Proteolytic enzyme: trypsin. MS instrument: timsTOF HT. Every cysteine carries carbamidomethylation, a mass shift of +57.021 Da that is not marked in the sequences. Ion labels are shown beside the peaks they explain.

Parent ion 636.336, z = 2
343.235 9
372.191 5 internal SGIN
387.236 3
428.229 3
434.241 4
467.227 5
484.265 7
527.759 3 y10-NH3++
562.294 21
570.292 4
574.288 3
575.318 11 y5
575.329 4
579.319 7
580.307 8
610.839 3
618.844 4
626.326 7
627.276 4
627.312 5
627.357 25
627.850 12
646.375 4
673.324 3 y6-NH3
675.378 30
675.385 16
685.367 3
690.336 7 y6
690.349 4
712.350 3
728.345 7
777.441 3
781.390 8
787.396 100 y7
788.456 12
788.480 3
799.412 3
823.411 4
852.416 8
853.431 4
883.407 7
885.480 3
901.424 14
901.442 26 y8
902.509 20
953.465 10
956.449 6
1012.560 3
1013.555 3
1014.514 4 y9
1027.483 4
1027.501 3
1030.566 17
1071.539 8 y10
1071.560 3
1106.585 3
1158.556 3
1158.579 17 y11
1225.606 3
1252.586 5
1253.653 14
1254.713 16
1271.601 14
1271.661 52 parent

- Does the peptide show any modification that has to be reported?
  Negative.

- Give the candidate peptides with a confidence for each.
  ISGINPDSALER
Confidence in the match: almost certain
Close rivals: none in contention

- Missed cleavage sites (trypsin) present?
  The peptide contains none.

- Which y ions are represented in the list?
  y5, y6, y7, y8, y9, y10 and y11.

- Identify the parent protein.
  Nucleoside triphosphate pyrophosphohydrolase (D1632_05185, A0A3M7LE23), residues 202 to 213 (shared; other genes: 1).